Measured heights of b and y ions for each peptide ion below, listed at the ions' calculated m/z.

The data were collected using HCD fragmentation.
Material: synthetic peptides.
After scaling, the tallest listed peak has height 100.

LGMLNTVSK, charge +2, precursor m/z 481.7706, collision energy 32
147.113 <7> y1
171.113 <26> b2
234.145 <26> y2
302.153 <15> b3
333.213 <14> y3
396.718 <4> y7 2+
434.261 <15> y4
548.304 <43> y5
661.388 <60> y6
792.428 <30> y7
849.450 <100> y8

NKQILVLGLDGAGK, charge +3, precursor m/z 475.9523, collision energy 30
147.113 <5> y1
204.134 <12> y2
243.145 <6> b2
275.171 <5> y3
280.656 <2> y6 2+
299.190 <7> b5 2+
332.193 <25> y4
348.724 <3> b6 2+
365.708 <7> y8 2+
371.204 <7> b3
447.220 <26> y5
484.288 <43> b4
560.304 <16> y6
597.372 <41> b5
617.325 <100> y7
696.440 <39> b6
730.409 <44> y8
829.478 <12> y9
866.546 <2> b8

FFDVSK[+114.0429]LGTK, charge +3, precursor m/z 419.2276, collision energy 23
147.113 <17> y1
209.637 <4> y4 2+
248.160 <13> y2
295.144 <60> b2
305.182 <90> y3
330.706 <7> y5 2+
374.222 <31> y6 2+
410.171 <48> b3
418.266 <86> y4
423.756 <31> y7 2+
476.250 <2> b7 2+
481.269 <100> y8 2+
509.239 <19> b4
554.803 <98> y9 2+
596.271 <7> b5
660.404 <20> y5
747.436 <82> y6
838.409 <6> b6
846.504 <14> y7
961.531 <5> y8

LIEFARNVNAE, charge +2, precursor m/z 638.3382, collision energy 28
148.060 <22> y1
219.098 <38> y2
227.175 <79> b2
333.140 <13> y3
356.218 <25> b3
422.737 <3> b7 2+
432.209 <1> y4
472.272 <4> b8 2+
503.286 <3> b4
525.254 <2> y9 2+
529.293 <13> b9 2+
564.812 <13> b10 2+
581.796 <2> y10 2+
702.353 <14> y6
730.425 <5> b6
773.390 <26> y7
844.468 <9> b7
920.458 <40> y8
943.536 <28> b8
1049.501 <100> y9
1057.579 <26> b9
1128.616 <8> b10
1162.585 <5> y10

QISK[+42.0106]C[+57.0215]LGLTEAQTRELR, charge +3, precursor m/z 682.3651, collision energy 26
175.119 <1> y1
242.150 <7> b2
288.203 <6> y2
329.182 <4> b3
437.249 <2> y7 2+
499.287 <4> b4
501.770 <1> y8 2+
552.294 <11> y9 2+
608.836 <5> y10 2+
637.347 <53> y11 2+
693.889 <38> y12 2+
773.904 <84> y13 2+
858.957 <23> y14 2+
902.473 <100> y15 2+
959.015 <4> y16 2+

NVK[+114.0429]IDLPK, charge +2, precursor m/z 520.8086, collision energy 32
147.113 <15> y1
214.119 <19> b2
244.166 <63> y2
357.250 <23> y3
399.229 <2> b6 2+
414.253 <12> y6 2+
456.257 <16> b3
463.787 <35> y7 2+
472.277 <23> y4
569.341 <4> b4
585.361 <53> y5
684.367 <4> b5
797.452 <8> b6
827.499 <100> y6
926.567 <5> y7

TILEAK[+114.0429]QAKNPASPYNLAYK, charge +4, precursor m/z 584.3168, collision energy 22
147.113 <3> y1
215.139 <48> b2
310.176 <3> y2
328.223 <7> b3
381.213 <4> y3
385.724 <2> b6 2+
434.732 <100> y7 2+
436.914 <5> b11 3+
457.266 <3> b4
460.593 <17> b12 3+
478.248 <28> y8 2+
489.604 <18> b13 3+
494.297 <2> y4
528.303 <2> b5
562.293 <4> y10 2+
576.309 <5> b15 3+
606.341 <14> b10 2+
608.340 <15> y5
669.681 <6> y17 3+
690.386 <22> b12 2+
707.376 <69> y18 3+
718.880 <4> y13 2+
733.902 <36> b13 2+
771.404 <8> y6
782.910 <4> y14 2+
863.960 <3> b15 2+
868.456 <76> y7
955.488 <57> y8
1123.578 <3> y10

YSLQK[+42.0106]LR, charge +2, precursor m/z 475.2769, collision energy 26
175.119 <15> y1
251.103 <50> b2
288.203 <22> y2
293.687 <7> y4 2+
350.229 <51> y5 2+
364.187 <2> b3
393.745 <7> y6 2+
458.309 <61> y3
492.245 <4> b4
586.367 <98> y4
662.351 <3> b5
699.451 <100> y5
786.483 <83> y6

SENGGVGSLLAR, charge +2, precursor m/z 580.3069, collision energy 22
175.119 <7> y1
217.082 <40> b2
246.156 <14> y2
331.125 <11> b3
359.240 <11> y3
388.146 <11> b4
445.168 <5> b5
472.270 <39> y10 2+
472.324 <4> y4
536.791 <5> y11 2+
544.236 <19> b6
559.356 <12> y5
616.378 <100> y6
715.446 <14> y7
772.468 <14> y8
829.489 <23> y9
914.458 <4> b10
943.532 <26> y10

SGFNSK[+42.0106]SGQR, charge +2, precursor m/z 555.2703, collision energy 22
145.061 <4> b2
175.119 <20> y1
292.129 <36> b3
303.178 <8> y2
360.199 <38> y3
406.172 <33> b4
409.709 <33> y7 2+
447.231 <100> y4
468.215 <42> b9 2+
483.244 <91> y8 2+
493.204 <18> b5
511.754 <18> y9 2+
617.337 <53> y5
663.310 <18> b6
704.369 <83> y6
750.342 <10> b7
807.363 <1> b8
818.411 <87> y7
935.422 <8> b9
965.480 <5> y8

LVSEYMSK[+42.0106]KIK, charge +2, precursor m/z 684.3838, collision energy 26
147.113 <10> y1
213.160 <30> b2
260.197 <5> y2
300.192 <7> b3
388.292 <4> y3
429.234 <4> b4
470.270 <7> y7 2+
534.792 <5> y8 2+
554.789 <1> b9 2+
558.397 <3> y4
578.308 <100> y9 2+
592.298 <3> b5
627.842 <24> y10 2+
645.429 <14> y5
723.338 <2> b6
776.470 <22> y6
939.533 <27> y7
980.476 <2> b8
1068.576 <11> y8
1155.608 <82> y9
1221.655 <7> b10

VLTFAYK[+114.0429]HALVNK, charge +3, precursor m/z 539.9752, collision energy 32
147.113 <30> y1
213.160 <61> b2
261.156 <70> y2
314.207 <7> b3
360.224 <25> y3
462.275 <9> y7 2+
473.308 <14> y4
543.806 <23> y8 2+
544.345 <23> y5
579.325 <79> y9 2+
652.859 <53> y10 2+
681.404 <44> y6
703.383 <100> y11 2+
759.925 <22> y12 2+
923.542 <21> y7
1086.605 <26> y8
1145.610 <19> b9
1157.643 <26> y9

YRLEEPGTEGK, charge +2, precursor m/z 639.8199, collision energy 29
147.113 <20> y1
204.134 <86> y2
320.172 <9> b2
333.177 <18> y3
423.211 <1> b7 2+
433.256 <2> b3
434.225 <9> y4
473.735 <5> b8 2+
491.246 <5> y5
538.256 <2> b9 2+
558.288 <1> y10 2+
562.298 <24> b4
588.299 <70> y6
691.341 <100> b5
717.341 <7> y7
788.394 <4> b6
845.415 <21> b7
946.463 <28> b8
959.468 <14> y9
1075.505 <76> b9
1132.527 <37> b10